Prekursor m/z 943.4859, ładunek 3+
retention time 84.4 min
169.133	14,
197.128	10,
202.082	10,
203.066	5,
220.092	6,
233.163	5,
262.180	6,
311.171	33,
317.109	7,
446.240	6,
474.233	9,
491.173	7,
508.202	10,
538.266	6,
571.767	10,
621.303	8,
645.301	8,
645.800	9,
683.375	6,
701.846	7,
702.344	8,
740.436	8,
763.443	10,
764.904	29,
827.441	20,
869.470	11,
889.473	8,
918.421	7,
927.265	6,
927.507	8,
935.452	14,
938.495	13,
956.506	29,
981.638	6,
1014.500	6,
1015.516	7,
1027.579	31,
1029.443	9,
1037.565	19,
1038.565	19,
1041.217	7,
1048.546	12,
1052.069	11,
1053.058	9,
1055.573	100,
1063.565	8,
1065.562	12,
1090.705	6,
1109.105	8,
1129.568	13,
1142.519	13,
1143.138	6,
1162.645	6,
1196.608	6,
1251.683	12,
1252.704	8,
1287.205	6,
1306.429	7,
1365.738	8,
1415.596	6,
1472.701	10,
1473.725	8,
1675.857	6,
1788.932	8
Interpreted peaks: y7 827.44 | y9 +TS 1015.52 | y10 +N 1129.57 | b9 1029.44 | b10 +L 1142.52 | b13 +FLA 1473.73 | y7-CH4SO 763.44 | y10-CH4SO 1065.56
Best hit: FPAQNC[Carbamidomethyl]PDVLFLALLNTSPPM[Oxidation]TPLR (90%)
Formula: C128H202N32O36S2
Calculated mass: 2827.4401 Da
Mass error: -1.5 ppm
Bond coverage: 6 of 24
Protein match: Not1, isoform H (Not1, A0A0B4LEZ3)
Location: 557-581
Precursor neutral mass: 2827.436 Da

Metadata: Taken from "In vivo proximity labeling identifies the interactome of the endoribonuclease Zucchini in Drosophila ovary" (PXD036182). Source species: Drosophila melanogaster. The sample: material: ovary; genotype: transgenic Zucchini-TurboID; treatment: bait: Zucchini-TurboID; extract: streptavidin-enriched biotinylated peptides. enzyme=trypsin. The spectra come from Orbitrap Eclipse, and fragmentation was by HCD.